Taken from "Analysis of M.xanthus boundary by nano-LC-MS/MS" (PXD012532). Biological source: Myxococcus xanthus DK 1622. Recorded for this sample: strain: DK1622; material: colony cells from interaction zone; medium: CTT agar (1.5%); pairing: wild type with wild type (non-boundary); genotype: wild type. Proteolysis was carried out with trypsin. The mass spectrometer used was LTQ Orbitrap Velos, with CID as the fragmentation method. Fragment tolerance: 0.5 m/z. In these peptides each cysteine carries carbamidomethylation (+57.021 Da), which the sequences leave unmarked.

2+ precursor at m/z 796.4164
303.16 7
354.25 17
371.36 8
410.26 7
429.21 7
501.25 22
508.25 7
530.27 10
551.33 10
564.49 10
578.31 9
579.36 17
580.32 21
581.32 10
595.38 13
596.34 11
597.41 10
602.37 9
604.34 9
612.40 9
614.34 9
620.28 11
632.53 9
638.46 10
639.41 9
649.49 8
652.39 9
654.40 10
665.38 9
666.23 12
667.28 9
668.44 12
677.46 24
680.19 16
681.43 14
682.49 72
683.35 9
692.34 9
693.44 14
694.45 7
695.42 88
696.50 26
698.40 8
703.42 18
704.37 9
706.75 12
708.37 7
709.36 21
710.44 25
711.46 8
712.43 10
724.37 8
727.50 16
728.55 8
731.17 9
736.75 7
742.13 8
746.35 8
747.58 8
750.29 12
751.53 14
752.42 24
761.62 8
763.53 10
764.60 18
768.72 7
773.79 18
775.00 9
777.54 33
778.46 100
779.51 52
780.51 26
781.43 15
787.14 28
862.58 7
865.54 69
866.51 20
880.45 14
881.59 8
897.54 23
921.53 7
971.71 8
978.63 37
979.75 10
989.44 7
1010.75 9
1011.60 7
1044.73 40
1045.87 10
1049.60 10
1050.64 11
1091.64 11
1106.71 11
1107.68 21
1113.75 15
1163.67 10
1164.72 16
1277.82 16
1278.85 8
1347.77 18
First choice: TNVNGGAIAVGHPLGASG (almost certain, 99%)
Calculated mass: 1590.8114 Da
Precursor error: +4.3 ppm
Intensity explained: 29%
Cleavages seen: 9 of 17
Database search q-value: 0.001
Protein's organism: Myxococcus xanthus
Measured neutral mass: 1590.818 Da
Annotated peaks: 429.21 = b4+, 501.25 = y6+, 614.34 = b7+, 638.46 = y7+, 695.42 = y8+, 696.50 = y8+ M+1, 709.36 = b8-H2O+, 710.44 = b8-NH3+, 711.46 = b8-NH3+ M+1, 727.50 = b8+, 728.55 = b8+ M+1, 865.54 = y10+, 866.51 = y10+ M+1, 897.54 = b10+, 978.63 = y11+, 979.75 = y11+ M+1, 1049.60 = y12+, 1091.64 = b12+, 1106.71 = y13+, 1163.67 = y14+, 1277.82 = y15+, 1278.85 = y15+ M+1